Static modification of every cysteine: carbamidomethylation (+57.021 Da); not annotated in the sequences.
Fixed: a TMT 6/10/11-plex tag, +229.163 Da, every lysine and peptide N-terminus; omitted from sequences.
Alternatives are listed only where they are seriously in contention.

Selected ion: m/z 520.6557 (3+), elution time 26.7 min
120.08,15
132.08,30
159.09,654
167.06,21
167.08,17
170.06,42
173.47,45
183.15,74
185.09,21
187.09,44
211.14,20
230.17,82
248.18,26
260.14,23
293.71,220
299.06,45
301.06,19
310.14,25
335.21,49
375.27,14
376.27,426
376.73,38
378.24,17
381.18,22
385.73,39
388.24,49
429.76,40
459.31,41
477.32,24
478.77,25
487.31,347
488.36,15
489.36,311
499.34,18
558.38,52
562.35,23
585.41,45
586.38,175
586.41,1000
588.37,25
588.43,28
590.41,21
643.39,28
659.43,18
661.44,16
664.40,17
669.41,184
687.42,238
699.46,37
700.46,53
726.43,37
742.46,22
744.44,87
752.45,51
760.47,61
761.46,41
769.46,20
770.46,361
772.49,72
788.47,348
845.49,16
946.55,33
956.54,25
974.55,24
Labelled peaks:
159.09 → imm W
183.15 → internal-PL-CO
211.14 → internal-PL
230.17 → whole tag
293.71 → y3++
376.27 → y1+
378.24 → y4-NH3++
388.24 → b2+
459.31 → a3+
487.31 → b3+
489.36 → y2+
558.38 → a4+
586.38 → b4+
586.41 → y3+
659.43 → a5+
669.41 → b5-H2O+
687.42 → b5+
760.47 → a6+
770.46 → b6-H2O+
772.49 → y4+
788.47 → b6+
946.55 → a7+
956.54 → b7-H2O+
974.55 → b7+
Putative peptide: GTVVTTWPLK
P(correct): 99%
Elemental formula: C68[13C]8H124N14[15N]2O18; Theoretical neutral mass: 1558.9489 Da; Explained intensity: 80%; Taxon: Chaetomium thermophilum; Observed mass: 1558.945 Da

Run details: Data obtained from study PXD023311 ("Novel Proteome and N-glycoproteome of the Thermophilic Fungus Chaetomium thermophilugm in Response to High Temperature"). Species of origin: Thermochaetoides thermophila. Sample details: strain: CGMCC 3.17990; material: mycelium; medium: CCM medium; time: 3 days growth; temperature: 30, 50 and 55 °C mixed in one TMT set; fraction: 11. Digestion enzyme: trypsin. Mass spectrometer: Q Exactive Plus. Fragmentation method: HCD.